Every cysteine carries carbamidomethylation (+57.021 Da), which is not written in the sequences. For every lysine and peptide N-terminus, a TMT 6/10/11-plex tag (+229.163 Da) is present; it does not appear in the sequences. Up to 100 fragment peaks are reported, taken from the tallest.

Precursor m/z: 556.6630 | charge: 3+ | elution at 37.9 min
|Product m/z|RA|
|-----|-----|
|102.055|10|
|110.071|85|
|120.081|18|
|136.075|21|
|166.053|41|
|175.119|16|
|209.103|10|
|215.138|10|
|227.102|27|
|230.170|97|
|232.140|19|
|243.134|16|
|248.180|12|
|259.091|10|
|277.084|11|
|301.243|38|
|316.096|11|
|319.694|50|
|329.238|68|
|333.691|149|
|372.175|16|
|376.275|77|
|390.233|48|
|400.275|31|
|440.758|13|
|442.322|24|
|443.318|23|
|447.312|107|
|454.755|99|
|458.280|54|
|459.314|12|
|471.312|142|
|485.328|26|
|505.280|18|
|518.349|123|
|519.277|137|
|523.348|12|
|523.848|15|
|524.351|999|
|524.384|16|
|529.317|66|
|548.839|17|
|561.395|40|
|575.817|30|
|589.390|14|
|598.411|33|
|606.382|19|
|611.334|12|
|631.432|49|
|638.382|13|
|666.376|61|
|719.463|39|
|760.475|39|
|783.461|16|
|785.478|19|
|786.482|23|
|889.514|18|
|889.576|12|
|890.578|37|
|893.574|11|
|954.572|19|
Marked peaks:
376.275: y1 +K
447.312: y2 +A
518.349: y3 +A
631.432: y4 +L
760.475: y5 +E
889.514: y6 +E
458.280: b2 +LD
529.317: b3 +A
666.376: b4 +H
333.691: b4^2
390.233: b5^2 +L
454.755: b6^2 +E
519.277: b7^2 +E
575.817: b8^2 +L
611.334: b9^2 +A
638.382: a4
372.175: internal LEE
102.055: imm E
110.071: imm H
230.170: tag ion
Sequences that fit:
1. LDAHLEELAAK (confidence 0.99)
Modified residues: only the fixed ones
Formula: C69[13C]8H128N16[15N]2O22
Monoisotopic mass: 1666.9660 Da
Precursor error: +0.7 ppm
Explained intensity: 39%
Bond coverage: 9 of 10
Neutral mass: 1666.967 Da
Residues the ladder does not order: L1-D2

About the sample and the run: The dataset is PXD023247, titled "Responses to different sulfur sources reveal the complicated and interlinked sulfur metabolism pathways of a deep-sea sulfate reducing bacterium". The origin of the sample is Oceanidesulfovibrio marinus. Sample details: run type: fraction series; strain: CS1; material: cells. Proteins were subjected to digestion with trypsin. Fragmentation was carried out by HCD, with Q Exactive Plus as the instrument.